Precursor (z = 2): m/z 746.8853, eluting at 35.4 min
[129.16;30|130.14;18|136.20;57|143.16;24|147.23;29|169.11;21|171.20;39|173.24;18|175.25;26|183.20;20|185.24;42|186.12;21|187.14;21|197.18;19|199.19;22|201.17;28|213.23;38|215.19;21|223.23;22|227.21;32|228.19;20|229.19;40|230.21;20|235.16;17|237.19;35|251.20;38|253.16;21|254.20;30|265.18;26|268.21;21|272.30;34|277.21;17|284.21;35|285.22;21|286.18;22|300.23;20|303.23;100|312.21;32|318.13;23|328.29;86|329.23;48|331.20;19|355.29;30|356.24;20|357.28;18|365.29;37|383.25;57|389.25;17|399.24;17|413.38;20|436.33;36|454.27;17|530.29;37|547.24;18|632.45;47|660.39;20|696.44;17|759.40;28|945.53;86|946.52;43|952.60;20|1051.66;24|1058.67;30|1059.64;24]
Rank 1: VATYLGEVLEDQR - 0.99
Mods: none; Bonds covered: 9 of 12; Species: Apis mellifera; Order taken from the database: V1-A2, G6-E7, E10-D11
Fragment assignments: 303.23 -> y2, 945.53 -> y8, 136.20 -> imm(Y), 171.20 -> b2, 272.30 -> b3, 1058.67 -> y9, 254.20 -> b3-H2O, 759.40 -> y6, 175.25 -> y1, 1059.64 -> y9 isotope, 143.16 -> a2, 286.18 -> y2-NH3, 660.39 -> y5, 547.24 -> y4

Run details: Organism: Apis mellifera. Recorded for this sample: material: hemocytes; extract: cell-surface tryptic shaving peptides. The protease here was trypsin. Instrument and fragmentation method: Orbitrap Exploris 240, HCD. Fragment tolerance: 0.5 m/z.